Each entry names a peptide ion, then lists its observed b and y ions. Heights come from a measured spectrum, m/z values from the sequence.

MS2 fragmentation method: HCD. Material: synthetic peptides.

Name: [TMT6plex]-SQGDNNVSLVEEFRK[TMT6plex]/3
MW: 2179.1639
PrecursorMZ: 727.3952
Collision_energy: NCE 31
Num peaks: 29
317.202 18 b1
340.226 55 y3++
376.276 26 y1
404.748 33 y4++
445.261 11 b2
518.803 11 y6++
575.345 2 y7++
617.309 46 b4
618.861 13 y8++
668.395 10 y9++
679.445 4 y3
725.417 10 y10++
731.352 14 b5
782.438 100 y11++
808.488 3 y4
839.952 8 y12++
845.395 36 b6
868.462 35 y13++
902.955 20 b14++
932.492 27 y14++
937.530 12 y5
944.464 15 b7
1031.495 16 b8
1036.599 12 y6
1144.580 10 b9
1236.715 14 y8
1243.648 4 b10
1372.691 13 b11
1501.733 11 b12

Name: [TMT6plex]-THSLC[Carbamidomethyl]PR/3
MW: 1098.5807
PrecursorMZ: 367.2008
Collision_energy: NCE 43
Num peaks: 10
175.119 86 y1
234.642 25 b2++
272.172 68 y2
278.158 14 b3++
331.218 100 b1
432.202 32 y3
468.277 22 b2
545.286 21 y4
555.309 11 b3
632.318 21 y5

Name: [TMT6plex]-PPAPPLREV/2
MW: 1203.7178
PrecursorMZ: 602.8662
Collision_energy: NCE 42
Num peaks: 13
118.086 3 y1
327.223 7 b1
403.230 5 y3
424.276 3 b2
479.805 14 b7++
495.313 100 b3
544.327 2 b8++
592.366 2 b4
613.367 6 y5
710.420 31 y6
781.457 7 y7
802.502 8 b6
878.509 52 y8

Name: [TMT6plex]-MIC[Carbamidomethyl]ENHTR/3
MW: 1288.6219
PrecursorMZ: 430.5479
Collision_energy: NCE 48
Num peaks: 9
175.119 32 y1
207.116 2 y3++
276.167 25 y2
361.211 100 b1
413.226 9 y3
474.295 21 b2
527.268 5 y4
634.325 3 b3
656.311 2 y5

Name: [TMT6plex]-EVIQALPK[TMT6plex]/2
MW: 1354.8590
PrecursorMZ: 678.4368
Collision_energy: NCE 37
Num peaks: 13
359.213 34 b1
376.276 9 y1
458.281 35 b2
473.328 100 y2
571.365 24 b3
586.413 14 y3
657.450 16 y4
699.424 26 b4
770.461 34 b5
785.508 11 y5
883.545 29 b6
898.592 10 y6
997.661 4 y7

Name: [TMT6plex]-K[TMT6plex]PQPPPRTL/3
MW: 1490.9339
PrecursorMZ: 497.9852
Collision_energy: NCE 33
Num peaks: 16
132.102 5 y1
233.150 8 y2
292.182 2 y5++
294.218 91 b1++
340.708 15 y6++
342.744 4 b2++
406.773 100 b3++
453.264 8 y8++
455.300 11 b4++
486.303 7 y4
552.352 3 b6++
583.356 14 y5
587.428 32 b1
680.409 57 y6
812.539 6 b3
905.520 41 y8

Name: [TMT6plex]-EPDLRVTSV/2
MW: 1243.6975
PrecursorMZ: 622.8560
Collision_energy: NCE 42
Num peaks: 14
118.086 3 y1
205.118 12 y2
306.166 3 y3
359.213 64 b1
420.742 15 b5++
456.266 6 b2
520.801 2 b7++
561.336 4 y5
564.317 6 b8++
571.292 100 b3
674.420 87 y6
684.377 11 b4
789.446 2 y7
886.499 19 y8

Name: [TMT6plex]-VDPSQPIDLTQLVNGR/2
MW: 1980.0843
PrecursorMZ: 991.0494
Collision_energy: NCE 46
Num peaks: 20
175.119 21 y1
232.140 9 y2
329.239 32 b1
346.183 8 y3
444.266 100 b2
445.252 13 y4
541.318 6 b3
558.336 7 y5
628.350 12 b4
686.394 5 y6
756.409 30 b5
787.442 5 y7
853.462 1 b6
900.526 28 y8
966.546 2 b7
1015.553 3 y9
1081.573 7 b8
1128.637 1 y10
1225.690 5 y11
1537.833 6 y14

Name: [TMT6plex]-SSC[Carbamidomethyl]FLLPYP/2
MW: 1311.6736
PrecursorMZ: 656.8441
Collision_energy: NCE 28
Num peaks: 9
116.071 15 y1
279.134 5 y2
376.187 32 y3
489.271 3 y4
564.265 3 b3
711.333 11 b4
824.417 42 b5
937.501 100 b6
1197.618 12 b8

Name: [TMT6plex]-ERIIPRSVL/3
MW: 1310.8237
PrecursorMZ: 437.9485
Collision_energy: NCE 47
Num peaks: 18
132.102 19 y1
231.170 6 y2
258.161 100 b2++
314.703 31 b3++
359.213 51 b1
371.245 50 b4++
419.771 11 b5++
474.303 11 y4
477.316 9 y8++
497.822 2 b6++
515.314 11 b2
541.338 4 b7++
571.356 53 y5
628.398 5 b3
684.440 14 y6
741.482 4 b4
797.524 6 y7
838.535 2 b5

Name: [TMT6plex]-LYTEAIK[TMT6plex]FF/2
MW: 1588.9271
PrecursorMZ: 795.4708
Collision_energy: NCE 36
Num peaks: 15
313.155 2 y2
343.254 94 b1
506.318 53 b2
607.365 28 b3
639.397 100 b7++
670.413 73 y3
712.931 43 b8++
736.408 72 b4
783.497 34 y4
807.445 100 b5
854.534 39 y5
920.529 63 b6
983.576 24 y6
1084.624 35 y7
1247.687 53 y8

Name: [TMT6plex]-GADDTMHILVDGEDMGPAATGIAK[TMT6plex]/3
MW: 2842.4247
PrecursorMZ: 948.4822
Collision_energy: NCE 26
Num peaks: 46
376.276 38 y1
447.313 38 y2
473.256 6 b3
479.219 98 b7++
479.300 20 y8++
507.811 8 y9++
535.761 92 b8++
560.397 12 y3
573.331 4 y10++
588.283 11 b4
592.303 76 b9++
617.418 38 y4
641.837 52 b10++
689.330 4 b5
699.350 62 b11++
718.466 51 y5
727.861 11 b12++
789.503 27 y6
792.382 40 b13++
820.371 28 b6
849.896 100 b14++
860.540 7 y7
915.416 47 b15++
943.927 73 b16++
957.430 14 b7
957.593 62 y8
992.453 9 b17++
1012.538 7 y18++
1014.615 67 y9
1027.972 28 b18++
1063.490 32 b19++
1070.514 25 b8
1114.014 14 b20++
1142.525 5 b21++
1145.655 23 y10
1183.598 10 b9
1199.067 9 b22++
1234.585 7 b23++
1260.682 20 y11
1282.666 8 b10
1389.724 6 y12
1397.693 8 b11
1446.746 23 y13
1561.773 24 y14
1660.841 7 y15
1773.925 4 y16

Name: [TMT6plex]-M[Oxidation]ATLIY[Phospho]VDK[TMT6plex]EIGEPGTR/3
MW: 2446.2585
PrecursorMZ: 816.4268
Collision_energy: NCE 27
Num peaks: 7
175.119 1 y1
430.241 8 y4
608.348 8 y9++
616.305 1 y6
795.424 100 b9++
1009.520 2 b13++
1232.583 1 b8

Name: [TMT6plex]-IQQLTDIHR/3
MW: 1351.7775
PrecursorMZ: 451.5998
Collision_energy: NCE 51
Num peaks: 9
156.593 3 y2++
175.119 55 y1
312.178 14 y2
343.254 100 b1
425.262 21 y3
471.313 56 b2
540.289 6 y4
599.371 8 b3
641.337 4 y5